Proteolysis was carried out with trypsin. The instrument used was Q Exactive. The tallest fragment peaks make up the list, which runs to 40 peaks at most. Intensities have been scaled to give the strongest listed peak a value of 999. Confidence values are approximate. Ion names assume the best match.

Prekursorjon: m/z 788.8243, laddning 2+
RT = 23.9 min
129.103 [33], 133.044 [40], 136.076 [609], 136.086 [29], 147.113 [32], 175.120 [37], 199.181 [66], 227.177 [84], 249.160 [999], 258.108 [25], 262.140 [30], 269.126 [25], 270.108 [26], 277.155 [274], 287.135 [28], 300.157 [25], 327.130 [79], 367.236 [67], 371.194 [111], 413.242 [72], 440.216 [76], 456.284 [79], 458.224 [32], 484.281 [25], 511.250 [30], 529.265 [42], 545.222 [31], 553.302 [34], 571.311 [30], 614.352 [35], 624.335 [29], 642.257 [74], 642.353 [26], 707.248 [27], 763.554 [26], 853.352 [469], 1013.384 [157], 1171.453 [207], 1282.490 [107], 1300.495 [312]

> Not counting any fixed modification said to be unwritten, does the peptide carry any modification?
Yes. Present: carbamidomethylation on C6 and carbamidomethylation on C9.

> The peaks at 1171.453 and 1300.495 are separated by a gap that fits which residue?
The two peaks differ by 129.042; this matches glutamate (E), residue mass 129.043.

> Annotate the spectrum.
147.113 -> y1 +K, 262.140 -> y2 +D, 642.257 -> y5 +C[+57.0215]GY, 853.352 -> y7 +PN, 1013.384 -> y8 +C[+57.0215], 1171.453 -> y10 +GT, 1300.495 -> y11 +E, 277.155 -> b2 +YI, 129.103 -> y1-H2O, 1282.490 -> y11-H2O, 249.160 -> a2, 300.157 -> int IEG, 707.248 -> int PNC[+57.0215]GYD, 133.044 -> imm. C(cam), 136.076 -> imm. Y

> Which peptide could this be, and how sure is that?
{"YIEGTC[+57.0215]PNC[+57.0215]GYDK": "confident, 99%"}

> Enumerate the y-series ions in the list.
y1, y2, y5, y7, y8, y10 and y11.

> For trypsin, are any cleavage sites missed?
No site was missed.

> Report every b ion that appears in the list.
b2.

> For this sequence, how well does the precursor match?
Theory gives m/z 788.8240; the error is then +0.4 ppm.